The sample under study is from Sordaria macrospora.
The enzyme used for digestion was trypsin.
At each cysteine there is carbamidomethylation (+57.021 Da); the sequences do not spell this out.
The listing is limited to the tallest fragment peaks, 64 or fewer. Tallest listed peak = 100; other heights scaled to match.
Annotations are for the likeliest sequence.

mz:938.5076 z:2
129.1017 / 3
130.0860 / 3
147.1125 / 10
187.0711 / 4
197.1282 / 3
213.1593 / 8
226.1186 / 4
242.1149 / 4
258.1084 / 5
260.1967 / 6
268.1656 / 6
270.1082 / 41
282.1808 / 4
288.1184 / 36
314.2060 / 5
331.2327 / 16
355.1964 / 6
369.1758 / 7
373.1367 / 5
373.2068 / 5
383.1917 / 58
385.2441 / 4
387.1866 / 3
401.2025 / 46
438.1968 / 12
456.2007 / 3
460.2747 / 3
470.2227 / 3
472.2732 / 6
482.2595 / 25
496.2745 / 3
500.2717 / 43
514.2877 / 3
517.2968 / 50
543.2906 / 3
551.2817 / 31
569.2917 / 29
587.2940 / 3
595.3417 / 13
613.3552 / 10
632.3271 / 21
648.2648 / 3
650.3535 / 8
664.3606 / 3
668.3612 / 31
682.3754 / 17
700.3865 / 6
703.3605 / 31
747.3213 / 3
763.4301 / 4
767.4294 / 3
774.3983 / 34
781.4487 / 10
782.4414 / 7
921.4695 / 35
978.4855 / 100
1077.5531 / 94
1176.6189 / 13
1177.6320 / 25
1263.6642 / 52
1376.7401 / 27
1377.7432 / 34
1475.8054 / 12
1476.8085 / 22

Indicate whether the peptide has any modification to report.
No modifications to list.

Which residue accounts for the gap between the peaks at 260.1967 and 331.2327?
The residue mass of alanine (A) is 71.0371, which matches the gap of 71.0360.

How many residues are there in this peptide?
19 residues.

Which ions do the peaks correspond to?
978.4855: y10
1077.5531: y11
383.1917: b4-H2O
1263.6642: y13
517.2968: y5
401.2025: b4
500.2717: b5
270.1082: b3-H2O
288.1184: b3
921.4695: y9
1377.7432: y14+i
774.3983: y8
703.3605: y7
1376.7401: y14
482.2595: b5-H2O
632.3271: y6
682.3754: b7-H2O
331.2327: y3
595.3417: b6-H2O
1176.6189: y12
1475.8054: y15
613.3552: b6
781.4487: b8-H2O
147.1125: y1
213.1593: int(IV)
260.1967: y2
472.2732: a5
700.3865: b7
373.1367: int(ADGE)
314.2060: y3-NH3
258.1084: int(AAD)
373.2068: a4
385.2441: int(ATIV)
187.0711: b2
130.0860: y1-NH3
129.1017: y1-H2O
460.2747: y4

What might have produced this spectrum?
DATIVLSVVGFAADGEALK
Match confidence: 99%
Other candidates: none